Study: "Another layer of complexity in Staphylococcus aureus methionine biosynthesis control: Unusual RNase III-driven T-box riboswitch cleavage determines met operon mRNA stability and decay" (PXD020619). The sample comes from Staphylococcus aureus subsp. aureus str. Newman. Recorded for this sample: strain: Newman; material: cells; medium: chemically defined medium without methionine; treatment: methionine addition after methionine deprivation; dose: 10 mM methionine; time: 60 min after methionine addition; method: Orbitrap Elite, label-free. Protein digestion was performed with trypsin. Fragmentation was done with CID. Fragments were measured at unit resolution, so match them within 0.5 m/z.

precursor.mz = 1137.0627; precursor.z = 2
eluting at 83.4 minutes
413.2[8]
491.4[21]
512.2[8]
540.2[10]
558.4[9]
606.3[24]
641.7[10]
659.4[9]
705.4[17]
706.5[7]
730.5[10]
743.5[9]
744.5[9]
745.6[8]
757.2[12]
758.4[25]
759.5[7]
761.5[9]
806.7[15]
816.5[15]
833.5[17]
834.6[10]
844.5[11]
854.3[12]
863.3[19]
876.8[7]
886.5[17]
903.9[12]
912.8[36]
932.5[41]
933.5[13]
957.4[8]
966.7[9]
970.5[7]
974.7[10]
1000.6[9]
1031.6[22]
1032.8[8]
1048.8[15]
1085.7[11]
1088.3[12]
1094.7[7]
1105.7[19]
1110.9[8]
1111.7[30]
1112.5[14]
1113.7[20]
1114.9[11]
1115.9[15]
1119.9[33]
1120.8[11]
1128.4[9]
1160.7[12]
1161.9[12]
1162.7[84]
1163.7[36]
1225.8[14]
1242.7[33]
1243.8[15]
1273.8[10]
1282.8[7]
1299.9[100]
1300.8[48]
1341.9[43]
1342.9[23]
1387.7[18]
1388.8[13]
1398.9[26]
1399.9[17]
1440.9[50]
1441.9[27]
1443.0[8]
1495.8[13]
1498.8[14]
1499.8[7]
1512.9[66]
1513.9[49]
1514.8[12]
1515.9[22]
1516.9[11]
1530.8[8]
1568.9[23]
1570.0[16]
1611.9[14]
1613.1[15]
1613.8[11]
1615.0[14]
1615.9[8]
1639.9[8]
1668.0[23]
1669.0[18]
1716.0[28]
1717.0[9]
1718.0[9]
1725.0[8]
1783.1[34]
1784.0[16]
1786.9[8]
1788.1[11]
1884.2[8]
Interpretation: M(ox)GGNT(-h2o)VTVQNLEVVQVDTENK
Conf.: 80%
Competing matches: none found
Peak annotations: 491.4: y(4), 558.4: b(6), 606.3: y(5), 659.4: b(7), 705.4: y(6), 706.5: y(6) isotope, 730.5: a(8), 758.4: b(8), 759.5: b(8) isotope, 816.5: y(7)-NH3, 833.5: y(7), 834.6: y(7) isotope, 886.5: b(9), 932.5: y(8), 933.5: y(8) isotope, 1000.6: b(10), 1031.6: y(9), 1032.8: y(9) isotope, 1085.7: a(11), 1113.7: b(11), 1114.9: b(11) isotope, 1128.4: precursor-H2O++, 1160.7: y(10), 1242.7: b(12), 1243.8: b(12) isotope, 1273.8: y(11), 1341.9: b(13), 1342.9: b(13) isotope, 1387.7: y(12), 1388.8: y(12) isotope, 1440.9: b(14), 1441.9: b(14) isotope, 1498.8: y(13)-NH3, 1499.8: y(13)-NH3 isotope, 1515.9: y(13), 1516.9: y(13) isotope, 1568.9: b(15), 1570.0: b(15) isotope, 1615.0: y(14), 1615.9: y(14) isotope, 1668.0: b(16), 1669.0: b(16) isotope, 1716.0: y(15), 1717.0: y(15) isotope, 1783.1: b(17), 1784.0: b(17) isotope, 1884.2: b(18)